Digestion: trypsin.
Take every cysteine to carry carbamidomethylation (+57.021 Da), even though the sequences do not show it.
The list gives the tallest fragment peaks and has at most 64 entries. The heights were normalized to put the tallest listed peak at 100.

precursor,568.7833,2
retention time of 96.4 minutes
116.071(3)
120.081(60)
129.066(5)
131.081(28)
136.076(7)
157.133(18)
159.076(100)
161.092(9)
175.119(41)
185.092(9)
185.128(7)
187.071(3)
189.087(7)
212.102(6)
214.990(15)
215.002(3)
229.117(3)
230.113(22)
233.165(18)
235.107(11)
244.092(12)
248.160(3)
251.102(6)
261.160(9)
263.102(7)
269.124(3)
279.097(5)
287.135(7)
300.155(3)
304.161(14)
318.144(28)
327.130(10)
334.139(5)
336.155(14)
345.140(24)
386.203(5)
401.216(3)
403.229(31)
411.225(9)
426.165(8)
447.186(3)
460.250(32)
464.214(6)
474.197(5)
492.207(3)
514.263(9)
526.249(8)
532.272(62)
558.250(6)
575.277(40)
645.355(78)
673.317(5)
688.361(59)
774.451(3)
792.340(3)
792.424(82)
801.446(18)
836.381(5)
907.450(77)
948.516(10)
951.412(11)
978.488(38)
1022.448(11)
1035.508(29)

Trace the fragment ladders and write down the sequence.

The precursor sits at m/z 568.7833 with charge 2+, so the neutral mass is 1135.552 Da.

y ladder (C-terminus first), start = water + proton (19.018):
y1 175.119: +156.101 = R
y2 304.161: +129.042 = E
y3 403.229: +99.068 = V
y4 532.272: +129.043 = E
y5 645.355: +113.083 = L/I
y6 792.424: +147.069 = F
y7 907.450: +115.026 = D
y8 978.488: +71.038 = A
y9 1035.508: +57.020 = G
Interval from the last y ion to the full peptide (MH+): 101.05 = T

The b series goes from the N-terminus, and its starting value is a proton (1.007):
b2 159.076: +158.069 = maybe A + S, or G + T; order not shown
b3 230.113: +71.037 = A
b4 345.140: +115.027 = D
b5 492.207: +147.067 = F

Peptide: TGADFLEVER | calculated mass: 1135.551 Da. These steps cannot tell L from I.

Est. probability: 0.99
Annotation:
- 159.076: b2
- 792.424: y6
- 645.355: y5
- 907.450: y7
- 532.272: y4
- 120.081: imm(F)
- 175.119: y1
- 978.488: y8
- 403.229: y3
- 1035.508: y9
- 131.081: a2
- 345.140: b4
- 230.113: b3
- 233.165: internal FL-CO
- 304.161: y2
- 244.092: internal GAD
- 235.107: internal DF-CO
- 327.130: b4-H2O
- 261.160: internal FL
- 514.263: y4-H2O
- 287.135: y2-NH3
- 263.102: internal DF
- 464.214: a5
- 212.102: b3-H2O
- 386.203: y3-NH3
- 474.197: b5-H2O
- 129.066: internal GA
- 334.139: internal ADF
- 187.071: internal AD
- 492.207: b5
- 229.117: internal EV